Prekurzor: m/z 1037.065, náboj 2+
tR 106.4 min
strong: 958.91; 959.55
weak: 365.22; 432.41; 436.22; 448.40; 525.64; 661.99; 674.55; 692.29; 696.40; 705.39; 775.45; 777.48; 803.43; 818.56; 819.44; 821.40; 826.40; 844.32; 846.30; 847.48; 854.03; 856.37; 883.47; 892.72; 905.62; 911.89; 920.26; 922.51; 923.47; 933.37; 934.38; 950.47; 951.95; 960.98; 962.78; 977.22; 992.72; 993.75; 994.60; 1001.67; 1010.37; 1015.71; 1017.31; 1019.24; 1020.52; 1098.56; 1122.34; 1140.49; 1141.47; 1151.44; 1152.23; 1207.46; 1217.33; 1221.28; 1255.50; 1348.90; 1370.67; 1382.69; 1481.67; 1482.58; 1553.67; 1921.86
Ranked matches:
#1 GVPPAVALLDFATEPYHAAK[+6.0201]	near certain
Modifications: a heavy SILAC label on K20; Bonds covered: 10 of 19; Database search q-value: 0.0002; Residues the ladder does not order: G1-V2, P3-A5, V6-A7, P15-K20
Fragment assignments:
958.91	y18++
692.29	y6+
993.75	y9+
950.47	y18-H2O++ or y18-NH3++
1255.50	y11+
1140.49	y10+
933.37	b10+
818.56	b9+
994.60	y9+ M+1
922.51	y8+
1122.34	y10-H2O+
821.40	y7+
819.44	b9+ M+1
1481.67	y13+
803.43	y7-H2O+
705.39	b8+
826.40	y15++
1482.58	y13+ M+1
1151.44	b12+

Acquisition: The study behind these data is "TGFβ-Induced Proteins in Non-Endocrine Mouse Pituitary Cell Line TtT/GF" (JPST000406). The biological source of the sample is Mus musculus. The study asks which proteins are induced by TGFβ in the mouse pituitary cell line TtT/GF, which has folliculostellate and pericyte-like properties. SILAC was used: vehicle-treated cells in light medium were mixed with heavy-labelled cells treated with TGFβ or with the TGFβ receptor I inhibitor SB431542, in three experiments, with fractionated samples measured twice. Conditions of this sample: strain: TtT/GF; material: cultured cells; silac mix: vehicle (light) and SB431542 TGFβ receptor I inhibitor (heavy); fraction: fraction 9. The digest was prepared with trypsin. For these measurements the instrument was LTQ Orbitrap. MS2 resolution: low (0.5 m/z tolerance).